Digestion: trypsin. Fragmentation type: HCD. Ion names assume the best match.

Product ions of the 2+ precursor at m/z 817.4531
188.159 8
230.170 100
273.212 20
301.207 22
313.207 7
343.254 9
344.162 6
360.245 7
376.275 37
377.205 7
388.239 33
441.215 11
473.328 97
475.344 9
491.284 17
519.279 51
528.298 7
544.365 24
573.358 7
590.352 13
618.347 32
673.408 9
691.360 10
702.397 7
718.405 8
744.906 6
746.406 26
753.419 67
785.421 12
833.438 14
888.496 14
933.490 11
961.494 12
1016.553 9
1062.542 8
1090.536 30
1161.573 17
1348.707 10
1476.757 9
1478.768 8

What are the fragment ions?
[(230.170, "whole tag"), (273.212, "a1"), (301.207, "b1"), (360.245, "a2"), (376.275, "y1"), (388.239, "b2"), (473.328, "y2"), (491.284, "a3"), (519.279, "b3"), (544.365, "y3"), (590.352, "a4"), (618.347, "b4"), (673.408, "y4"), (746.406, "b5"), (833.438, "b6"), (888.496, "y6"), (961.494, "b7"), (1016.553, "y7"), (1062.542, "a8"), (1090.536, "b8"), (1161.573, "b9")]

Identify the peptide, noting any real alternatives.
[TMT6plex]-ASMVQSQEAPK[TMT6plex], almost certain, 99%

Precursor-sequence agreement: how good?
The expected m/z is 817.4528, making the error +0.3 ppm.

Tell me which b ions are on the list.
b1, b2, b3, b4, b5, b6, b7, b8 and b9.

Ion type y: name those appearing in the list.
y1, y2, y3, y4, y6 and y7.